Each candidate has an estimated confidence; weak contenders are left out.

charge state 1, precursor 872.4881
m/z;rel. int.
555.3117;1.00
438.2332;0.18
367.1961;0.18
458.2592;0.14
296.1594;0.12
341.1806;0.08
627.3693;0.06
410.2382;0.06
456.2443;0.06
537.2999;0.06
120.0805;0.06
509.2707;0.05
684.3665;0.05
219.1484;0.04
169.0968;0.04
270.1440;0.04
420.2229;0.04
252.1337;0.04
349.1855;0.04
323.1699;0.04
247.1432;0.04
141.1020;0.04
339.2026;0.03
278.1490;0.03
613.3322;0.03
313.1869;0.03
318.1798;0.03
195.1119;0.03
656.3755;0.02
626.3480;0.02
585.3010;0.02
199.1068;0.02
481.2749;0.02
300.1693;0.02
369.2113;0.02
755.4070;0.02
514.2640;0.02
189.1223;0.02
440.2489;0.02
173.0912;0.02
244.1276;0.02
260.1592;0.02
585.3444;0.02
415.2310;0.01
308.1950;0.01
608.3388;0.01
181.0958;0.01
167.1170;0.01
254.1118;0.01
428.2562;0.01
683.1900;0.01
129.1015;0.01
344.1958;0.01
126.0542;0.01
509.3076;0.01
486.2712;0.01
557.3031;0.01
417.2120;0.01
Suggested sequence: FVAPPTAAV
Probability correct: 0.99
Modifications: none | Matched intensity: 79% | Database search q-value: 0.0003 | Protein: AP-1 complex subunit beta-1 (AP1B1, Q10567) | Protein positions: 679-687 | Precursor neutral mass: 871.481 Da
Peaks accounted for:
- y6, 555.3117
- internal PPTAA, 438.2332
- internal APPT, 367.1961
- y5, 458.2592
- internal PPT, 296.1594
- internal PTAA, 341.1806
- y6-H2O, 537.2999
- immonium F, 120.0805
- b7, 684.3665
- a2, 219.1484
- internal AP, 169.0968
- internal PTA, 270.1440
- internal PTA-H2O, 252.1337
- b2, 247.1432
- internal AP-CO, 141.1020
- internal PPT-H2O, 278.1490
- b6, 613.3322
- b3, 318.1798
- internal PP, 195.1119
- a7, 656.3755
- y7, 626.3480
- internal PT, 199.1068
- b8, 755.4070
- y2, 189.1223
- y5-H2O, 440.2489
- internal TA, 173.0912
- internal TAA, 244.1276
- y3, 260.1592
- b4, 415.2310
- y7-H2O, 608.3388
- internal PT-H2O, 181.0958
- internal PP-CO, 167.1170

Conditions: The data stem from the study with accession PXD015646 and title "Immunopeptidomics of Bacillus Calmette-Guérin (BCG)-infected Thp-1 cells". Sample conditions: organism: Homo sapiens infected with Mycobacterium bovis BCG; strain: THP-1; material: macrophage-like cells (PMA-differentiated); treatment: infection with BCG-GFP; extract: HLA class I-bound peptides (W6/32 immunoprecipitation); fraction: pooled odd HPLC fractions. Protease digestion: not performed. Spectra from Orbitrap Fusion Lumos.